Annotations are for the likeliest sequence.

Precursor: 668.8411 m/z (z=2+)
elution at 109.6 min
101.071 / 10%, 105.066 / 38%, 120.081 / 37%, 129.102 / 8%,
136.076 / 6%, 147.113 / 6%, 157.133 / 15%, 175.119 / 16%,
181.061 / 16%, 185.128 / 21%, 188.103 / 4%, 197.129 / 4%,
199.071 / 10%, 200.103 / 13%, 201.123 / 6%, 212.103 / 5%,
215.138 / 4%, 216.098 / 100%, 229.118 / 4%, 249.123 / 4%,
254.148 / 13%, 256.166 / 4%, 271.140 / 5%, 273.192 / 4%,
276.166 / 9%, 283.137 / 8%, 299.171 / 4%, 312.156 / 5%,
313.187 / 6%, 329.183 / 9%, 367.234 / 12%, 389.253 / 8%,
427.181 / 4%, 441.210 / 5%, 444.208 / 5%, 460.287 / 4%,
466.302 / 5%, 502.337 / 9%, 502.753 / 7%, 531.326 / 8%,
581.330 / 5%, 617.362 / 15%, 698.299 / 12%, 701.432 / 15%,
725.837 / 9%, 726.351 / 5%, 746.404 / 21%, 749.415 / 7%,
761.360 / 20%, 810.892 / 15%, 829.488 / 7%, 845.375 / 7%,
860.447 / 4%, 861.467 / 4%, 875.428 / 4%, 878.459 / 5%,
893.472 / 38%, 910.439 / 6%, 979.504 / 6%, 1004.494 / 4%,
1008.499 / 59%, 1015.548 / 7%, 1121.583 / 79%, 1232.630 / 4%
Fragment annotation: Imm-Q = 101.071; Imm-F = 120.081; y1 = 175.119; a2 = 188.103; internal-IT-H2O = 197.129; b2-NH3 = 199.071; internal-LD-CO = 201.123; internal-IT = 215.138; b2 = 216.098; internal-LD = 229.118; y2 = 276.166; b3-NH3 = 312.156; b3 = 329.183; y3 = 389.253; b4-NH3 = 427.181; b4 = 444.208; y4 = 502.337; y5 = 617.362; y6 = 746.404; y7 = 893.472; y8 = 1008.499; y9 = 1121.583
Top hit: SQLDFEDLITR, near certain
Mass error: +0.5 ppm
Explained intensity: 56%
Bonds covered: 9 of 10
Looks chimeric with: HFNANNFFDAQGLAALTR (3+, m/z 669.67): y4 = 460.287; y5 = 531.326; b6 = 698.299; y7 = 701.432; y8 = 829.488; y10 = 1015.548

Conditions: The protein sample was treated with trypsin for digestion. Instrument used: Orbitrap Exploris 480. Fragmentation used: HCD.